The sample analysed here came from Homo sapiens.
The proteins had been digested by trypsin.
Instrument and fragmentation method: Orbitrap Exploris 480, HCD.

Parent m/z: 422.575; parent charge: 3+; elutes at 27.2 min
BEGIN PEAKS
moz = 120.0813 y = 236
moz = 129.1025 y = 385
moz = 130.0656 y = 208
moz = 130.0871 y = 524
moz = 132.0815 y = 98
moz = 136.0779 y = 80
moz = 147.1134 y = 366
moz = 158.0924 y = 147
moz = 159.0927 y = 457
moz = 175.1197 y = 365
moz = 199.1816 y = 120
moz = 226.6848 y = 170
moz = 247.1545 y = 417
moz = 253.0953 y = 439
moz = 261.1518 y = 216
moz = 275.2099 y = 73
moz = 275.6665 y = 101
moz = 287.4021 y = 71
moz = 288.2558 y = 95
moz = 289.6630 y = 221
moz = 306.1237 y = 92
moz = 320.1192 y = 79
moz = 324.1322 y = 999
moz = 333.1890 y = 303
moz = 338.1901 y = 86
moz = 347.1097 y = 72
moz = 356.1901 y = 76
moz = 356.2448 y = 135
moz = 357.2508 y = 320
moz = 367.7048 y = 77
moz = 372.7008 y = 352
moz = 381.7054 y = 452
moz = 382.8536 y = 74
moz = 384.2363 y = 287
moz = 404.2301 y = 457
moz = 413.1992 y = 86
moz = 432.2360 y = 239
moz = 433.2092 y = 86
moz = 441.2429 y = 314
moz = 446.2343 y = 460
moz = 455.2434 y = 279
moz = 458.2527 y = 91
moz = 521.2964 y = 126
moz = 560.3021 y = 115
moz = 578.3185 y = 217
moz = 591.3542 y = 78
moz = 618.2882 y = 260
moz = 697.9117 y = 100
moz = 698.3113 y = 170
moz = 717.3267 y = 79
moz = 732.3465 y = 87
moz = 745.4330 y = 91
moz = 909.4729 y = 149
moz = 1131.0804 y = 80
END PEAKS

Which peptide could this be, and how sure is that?
  RLGGHGPSFPLK (prob. 0.99)

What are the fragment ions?
ion	m/z
immonium F	120.0813
y1-H2O	129.1025
y1-NH3	130.0871
y1	147.1134
b5^2	261.1518
b6^2	289.6630
b7^2	338.1901
a4	356.2448
y3	357.2508
b8-H2O^2	372.7008
b8^2	381.7054
b4	384.2363
b9-H2O^2	446.2343
b9^2	455.2434
b5	521.2964
b6	578.3185
y5	591.3542
y7	745.4330
b9	909.4729

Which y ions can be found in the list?
y1, y3, y5 and y7.